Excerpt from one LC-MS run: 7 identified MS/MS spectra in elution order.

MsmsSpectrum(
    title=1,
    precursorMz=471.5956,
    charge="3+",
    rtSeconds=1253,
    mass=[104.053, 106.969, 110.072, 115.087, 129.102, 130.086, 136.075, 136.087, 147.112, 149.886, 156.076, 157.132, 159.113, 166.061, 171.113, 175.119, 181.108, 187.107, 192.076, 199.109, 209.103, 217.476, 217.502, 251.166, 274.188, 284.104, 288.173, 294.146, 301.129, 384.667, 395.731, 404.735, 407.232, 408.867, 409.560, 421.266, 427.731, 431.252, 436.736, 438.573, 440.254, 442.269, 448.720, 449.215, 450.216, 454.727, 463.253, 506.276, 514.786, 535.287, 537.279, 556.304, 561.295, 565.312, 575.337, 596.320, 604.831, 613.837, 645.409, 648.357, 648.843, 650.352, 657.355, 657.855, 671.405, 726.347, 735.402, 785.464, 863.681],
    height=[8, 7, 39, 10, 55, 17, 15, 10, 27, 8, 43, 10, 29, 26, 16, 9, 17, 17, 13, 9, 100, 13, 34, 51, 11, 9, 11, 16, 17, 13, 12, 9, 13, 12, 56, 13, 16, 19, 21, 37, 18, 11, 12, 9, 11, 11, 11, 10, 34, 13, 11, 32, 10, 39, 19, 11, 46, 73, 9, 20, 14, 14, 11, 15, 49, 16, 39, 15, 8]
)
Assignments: a2 = 159.11 | y1 = 175.12 | b2 = 187.11 | y4++ = 251.17 | y12+++ = 409.56 | y13+++ = 438.57 | y10-NH3++ = 506.28 | y10++ = 514.79 | y11-H2O++ = 556.30 | y11++ = 565.31 | y12-H2O++ = 604.83 | y12++ = 613.84 | y13-NH3++ = 648.84 | y13++ = 657.36 | y13++ isotope = 657.86
Candidate: VSPTGAAGRDGRLR (strong, 90%)
Mods: none; Calculated monoisotopic mass: 1411.7644 Da; Precursor error: +0.4 ppm; Share of listed intensity explained: 32%; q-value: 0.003

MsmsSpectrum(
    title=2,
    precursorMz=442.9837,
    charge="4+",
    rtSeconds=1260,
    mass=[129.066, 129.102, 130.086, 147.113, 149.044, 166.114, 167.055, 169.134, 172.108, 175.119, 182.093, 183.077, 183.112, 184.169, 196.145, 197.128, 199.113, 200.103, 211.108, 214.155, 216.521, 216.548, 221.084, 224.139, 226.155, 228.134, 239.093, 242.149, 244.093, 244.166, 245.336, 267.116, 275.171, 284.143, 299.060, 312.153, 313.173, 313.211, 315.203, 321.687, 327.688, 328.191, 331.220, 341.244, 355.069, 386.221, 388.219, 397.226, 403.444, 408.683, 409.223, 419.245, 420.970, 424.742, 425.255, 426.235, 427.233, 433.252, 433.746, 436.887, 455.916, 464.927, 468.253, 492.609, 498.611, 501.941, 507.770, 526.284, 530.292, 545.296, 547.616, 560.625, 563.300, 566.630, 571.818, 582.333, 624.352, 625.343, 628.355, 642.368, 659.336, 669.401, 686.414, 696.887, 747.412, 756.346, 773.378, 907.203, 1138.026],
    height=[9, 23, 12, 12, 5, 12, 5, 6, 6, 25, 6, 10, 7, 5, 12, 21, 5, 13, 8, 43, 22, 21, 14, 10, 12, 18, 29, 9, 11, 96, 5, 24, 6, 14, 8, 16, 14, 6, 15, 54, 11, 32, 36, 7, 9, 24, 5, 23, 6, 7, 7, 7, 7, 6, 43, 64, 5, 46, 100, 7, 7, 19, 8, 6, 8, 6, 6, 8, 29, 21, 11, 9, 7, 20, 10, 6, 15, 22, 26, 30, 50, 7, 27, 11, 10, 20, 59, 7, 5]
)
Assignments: b2 = 129.07 | y1-H2O = 129.10 | y1-NH3 = 130.09 | y1 = 147.11 | y4 = 388.22 | y11+++ = 419.25 | y12+++ = 464.93 | y13+++ = 498.61 | y14+++ = 547.62 | y10-NH3++ = 563.30 | y15+++ = 566.63 | y10++ = 571.82 | y11++ = 628.36 | y12++ = 696.89 | y13++ = 747.41
Candidate: AGM(+15.99)THIVREVDRPGSK (strong, 90%)
Mods: oxidation on M3; Calculated monoisotopic mass: 1767.9050 Da; Precursor error: +0.4 ppm; Share of listed intensity explained: 12%; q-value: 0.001
Likely co-fragmented peptide: LNESQAPK (2+, m/z 443.74): b2 = 228.13 | y2 = 244.17 | y3 = 315.20 | y5 = 530.29 | y6 = 659.34 | y7 = 773.38

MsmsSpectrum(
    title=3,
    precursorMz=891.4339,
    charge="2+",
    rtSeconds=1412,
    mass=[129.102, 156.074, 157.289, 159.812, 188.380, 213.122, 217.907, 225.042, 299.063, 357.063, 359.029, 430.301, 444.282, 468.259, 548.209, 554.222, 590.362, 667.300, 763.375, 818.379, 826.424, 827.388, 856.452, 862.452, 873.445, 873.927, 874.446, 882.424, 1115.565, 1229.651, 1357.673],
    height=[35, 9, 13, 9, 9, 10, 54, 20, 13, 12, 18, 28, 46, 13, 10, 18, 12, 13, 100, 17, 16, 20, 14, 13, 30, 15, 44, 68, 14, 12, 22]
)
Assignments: y1-H2O = 129.10 | b5 = 554.22 | y5 = 590.36 | b6 = 667.30 | b14++ = 818.38 | y7 = 856.45 | parent-H2O++ = 882.42 | y9 = 1115.57 | y11 = 1357.67
Candidate: EASHELMQHELRSSK (strong, 90%)
Mods: none; Calculated monoisotopic mass: 1780.8526 Da; Precursor error: +0.3 ppm; Share of listed intensity explained: 29%; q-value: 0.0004

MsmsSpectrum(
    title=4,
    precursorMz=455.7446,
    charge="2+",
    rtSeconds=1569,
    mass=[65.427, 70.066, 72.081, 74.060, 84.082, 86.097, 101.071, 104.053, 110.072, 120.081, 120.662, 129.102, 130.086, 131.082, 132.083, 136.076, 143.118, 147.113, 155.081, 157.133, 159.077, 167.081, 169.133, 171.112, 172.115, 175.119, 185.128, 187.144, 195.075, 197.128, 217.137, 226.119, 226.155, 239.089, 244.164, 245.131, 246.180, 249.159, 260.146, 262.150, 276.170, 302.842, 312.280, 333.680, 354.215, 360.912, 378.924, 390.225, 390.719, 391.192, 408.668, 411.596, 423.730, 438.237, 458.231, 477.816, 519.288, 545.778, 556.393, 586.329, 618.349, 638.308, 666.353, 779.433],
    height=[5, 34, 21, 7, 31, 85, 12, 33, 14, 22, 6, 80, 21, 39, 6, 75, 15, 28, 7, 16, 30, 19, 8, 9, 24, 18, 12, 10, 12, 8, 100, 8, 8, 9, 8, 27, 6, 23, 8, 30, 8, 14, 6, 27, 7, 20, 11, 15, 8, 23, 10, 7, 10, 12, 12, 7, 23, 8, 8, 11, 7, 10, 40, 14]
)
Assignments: Imm-K-NH3 = 84.08 | Imm-L/I = 86.10 | Imm-M = 104.05 | Imm-F = 120.08 | y1 = 175.12 | a2 = 217.14 | b2 = 245.13 | y4++ = 260.15 | y2 = 262.15 | y5++ = 333.68 | y6++ = 390.23 | y3 = 391.19 | y4 = 519.29 | y5 = 666.35 | y6 = 779.43
Candidate: MLFKESR (very strong, 99%)
Mods: none; Calculated monoisotopic mass: 909.4742 Da; Precursor error: +0.5 ppm; Share of listed intensity explained: 40%; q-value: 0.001

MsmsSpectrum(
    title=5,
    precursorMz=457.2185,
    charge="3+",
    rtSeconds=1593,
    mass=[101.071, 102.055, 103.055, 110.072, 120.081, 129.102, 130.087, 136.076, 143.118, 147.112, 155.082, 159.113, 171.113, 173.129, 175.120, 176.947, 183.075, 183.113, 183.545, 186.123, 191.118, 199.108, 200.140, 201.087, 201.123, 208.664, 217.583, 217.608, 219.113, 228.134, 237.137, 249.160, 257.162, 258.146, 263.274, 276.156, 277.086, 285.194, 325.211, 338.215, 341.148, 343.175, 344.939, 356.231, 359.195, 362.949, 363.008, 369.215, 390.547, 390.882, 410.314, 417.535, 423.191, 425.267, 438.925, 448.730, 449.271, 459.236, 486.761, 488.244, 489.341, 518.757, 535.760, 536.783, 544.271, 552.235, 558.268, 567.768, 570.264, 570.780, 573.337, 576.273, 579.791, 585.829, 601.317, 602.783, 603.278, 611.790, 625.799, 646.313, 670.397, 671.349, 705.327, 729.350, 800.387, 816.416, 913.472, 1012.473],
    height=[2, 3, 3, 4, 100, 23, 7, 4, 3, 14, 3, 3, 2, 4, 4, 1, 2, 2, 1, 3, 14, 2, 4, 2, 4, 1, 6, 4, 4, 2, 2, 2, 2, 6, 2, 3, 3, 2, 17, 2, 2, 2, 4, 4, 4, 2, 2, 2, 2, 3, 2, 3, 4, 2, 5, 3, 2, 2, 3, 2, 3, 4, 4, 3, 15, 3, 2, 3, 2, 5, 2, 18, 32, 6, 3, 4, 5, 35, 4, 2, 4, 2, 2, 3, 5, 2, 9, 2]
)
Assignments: Imm-Q = 101.07 | Imm-E = 102.06 | Imm-F = 120.08 | y1-H2O = 129.10 | y1-NH3 = 130.09 | y1 = 147.11 | a2 = 191.12 | b2 = 219.11 | y2-H2O = 258.15 | y2 = 276.16 | int(EM(+15.99)) = 277.09 | int(ADR) = 343.18 | y3-CH4SO = 359.20 | y3 = 423.19 | y8-CH4SO++ = 486.76 | y8++ = 518.76 | y9-CH4SO++ = 544.27 | y4 = 552.24 | y9++ = 576.27 | y10-CH4SO++ = 579.79 | y5-CH4SO = 601.32 | y10-H2O++ = 602.78 | y10++ = 611.79 | b6 = 705.33 | y7-CH4SO = 816.42
Candidate: FADRSQLEM(+15.99)EK (very strong, 99%)
Mods: oxidation on M9; Calculated monoisotopic mass: 1368.6344 Da; Precursor error: -0.5 ppm; Share of listed intensity explained: 60%; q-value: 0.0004

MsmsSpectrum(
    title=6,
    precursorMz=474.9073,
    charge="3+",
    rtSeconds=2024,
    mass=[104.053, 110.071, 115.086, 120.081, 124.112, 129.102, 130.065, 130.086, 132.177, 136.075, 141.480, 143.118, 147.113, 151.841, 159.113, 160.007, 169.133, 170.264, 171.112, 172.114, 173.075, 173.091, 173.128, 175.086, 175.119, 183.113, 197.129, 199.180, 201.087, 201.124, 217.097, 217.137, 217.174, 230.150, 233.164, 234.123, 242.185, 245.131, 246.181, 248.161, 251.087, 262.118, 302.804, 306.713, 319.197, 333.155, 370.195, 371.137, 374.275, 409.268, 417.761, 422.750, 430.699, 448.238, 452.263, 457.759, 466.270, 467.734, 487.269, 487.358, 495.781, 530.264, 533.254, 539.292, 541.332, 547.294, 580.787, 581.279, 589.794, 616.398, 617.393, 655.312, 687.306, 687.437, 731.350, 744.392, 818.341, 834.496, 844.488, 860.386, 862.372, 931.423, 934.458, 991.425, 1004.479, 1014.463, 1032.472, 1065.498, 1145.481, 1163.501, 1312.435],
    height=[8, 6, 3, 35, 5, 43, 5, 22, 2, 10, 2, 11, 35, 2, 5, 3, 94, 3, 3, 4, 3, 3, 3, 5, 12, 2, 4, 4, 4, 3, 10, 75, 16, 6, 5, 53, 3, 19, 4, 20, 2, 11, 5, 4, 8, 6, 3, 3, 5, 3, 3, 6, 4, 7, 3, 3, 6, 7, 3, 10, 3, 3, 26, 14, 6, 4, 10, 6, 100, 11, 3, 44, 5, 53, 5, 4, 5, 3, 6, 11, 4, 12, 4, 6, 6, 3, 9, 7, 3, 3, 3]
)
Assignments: Imm-M = 104.05 | y1-H2O = 129.10 | y1-NH3 = 130.09 | y1 = 147.11 | a2 = 217.14 | y2-H2O = 230.15 | b2 = 245.13 | y2 = 248.16 | y3 = 319.20 | y4 = 448.24 | y8++ = 467.73 | y9++ = 533.25 | y10-H2O++ = 580.79 | y10-NH3++ = 581.28 | y10++ = 589.79 | y11++ = 655.31 | y8 = 934.46 | y9 = 1065.50
Candidate: LMLMSRNEEATK (very strong, 99%)
Mods: none; Calculated monoisotopic mass: 1421.7007 Da; Precursor error: -0.4 ppm; Share of listed intensity explained: 43%; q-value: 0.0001
Likely co-fragmented peptide: NFAELKVK (2+, m/z 474.78): y2 = 246.18 | b2 = 262.12 | b3 = 333.16 | y3 = 374.28 | y4 = 487.36 | y5 = 616.40 | y6 = 687.44

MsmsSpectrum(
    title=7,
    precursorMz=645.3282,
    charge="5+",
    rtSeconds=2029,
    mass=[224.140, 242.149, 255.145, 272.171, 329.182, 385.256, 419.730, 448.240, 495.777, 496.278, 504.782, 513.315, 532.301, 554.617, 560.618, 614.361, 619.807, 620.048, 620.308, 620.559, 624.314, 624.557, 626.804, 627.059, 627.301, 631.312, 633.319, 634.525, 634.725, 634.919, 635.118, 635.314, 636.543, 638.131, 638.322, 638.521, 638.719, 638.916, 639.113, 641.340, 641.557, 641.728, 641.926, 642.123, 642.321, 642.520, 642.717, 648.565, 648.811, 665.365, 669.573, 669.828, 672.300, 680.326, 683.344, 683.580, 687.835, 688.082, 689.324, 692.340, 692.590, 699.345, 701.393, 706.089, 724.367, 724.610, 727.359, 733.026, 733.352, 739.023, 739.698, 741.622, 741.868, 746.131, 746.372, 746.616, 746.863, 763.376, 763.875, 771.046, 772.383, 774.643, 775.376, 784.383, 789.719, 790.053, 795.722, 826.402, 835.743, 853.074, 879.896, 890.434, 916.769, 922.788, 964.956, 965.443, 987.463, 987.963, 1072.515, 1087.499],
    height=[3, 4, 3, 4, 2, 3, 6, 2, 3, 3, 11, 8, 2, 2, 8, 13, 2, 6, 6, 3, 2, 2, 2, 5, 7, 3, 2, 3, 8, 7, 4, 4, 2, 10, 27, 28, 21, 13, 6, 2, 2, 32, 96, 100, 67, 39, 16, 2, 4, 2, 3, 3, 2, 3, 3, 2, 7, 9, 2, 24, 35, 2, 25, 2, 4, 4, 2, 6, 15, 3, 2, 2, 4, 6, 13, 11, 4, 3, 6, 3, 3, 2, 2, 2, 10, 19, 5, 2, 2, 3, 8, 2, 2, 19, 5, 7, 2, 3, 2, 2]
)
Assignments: b2-H2O = 224.14 | b2 = 242.15 | y2-NH3 = 255.15 | y2 = 272.17 | b3 = 329.18 | y3 = 385.26 | y7++ = 419.73 | y8++ = 448.24 | y9-H2O++ = 495.78 | y9-H2O++ isotope = 496.28 | y9++ = 504.78 | y4 = 513.32 | y15+++ = 560.62 | y5 = 614.36 | parent-H2O^5 = 641.73 | parent-NH3^5 = 641.93 | parent-NH3^5 isotope = 642.12 | parent-NH3^5 2nd isotope = 642.32 | parent-NH3^5 3rd isotope = 642.52 | y6 = 701.39 | b20+++ = 739.02 | b14-H2O++ = 763.38 | b14-NH3++ = 763.88 | b14++ = 772.38 | b22+++ = 795.72 | y24+++ = 890.43 | y25+++ = 922.79
Candidate: QLSKPLSERTNSSDSERSPDLGHSTQIPR (strong, 90%)
Mods: none; Calculated monoisotopic mass: 3221.6025 Da; Precursor error: +0.7 ppm; Share of listed intensity explained: 51%; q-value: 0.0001

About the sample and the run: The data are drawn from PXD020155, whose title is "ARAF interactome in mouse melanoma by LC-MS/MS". Organism of origin: Mus musculus. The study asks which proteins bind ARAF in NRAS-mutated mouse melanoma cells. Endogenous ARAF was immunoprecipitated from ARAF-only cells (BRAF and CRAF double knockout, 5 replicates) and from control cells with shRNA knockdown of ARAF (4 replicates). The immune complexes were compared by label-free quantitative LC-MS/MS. Conditions of this sample: strain: NRAS-mutated mouse melanoma cells; material: cultured melanoma cells; medium: HAM F-12 with 10% fetal bovine serum; extract: anti-ARAF immunoprecipitation, on-bead tryptic digest. The sample was digested using trypsin. Fragmentation was carried out by HCD, with Q Exactive HF-X as the instrument.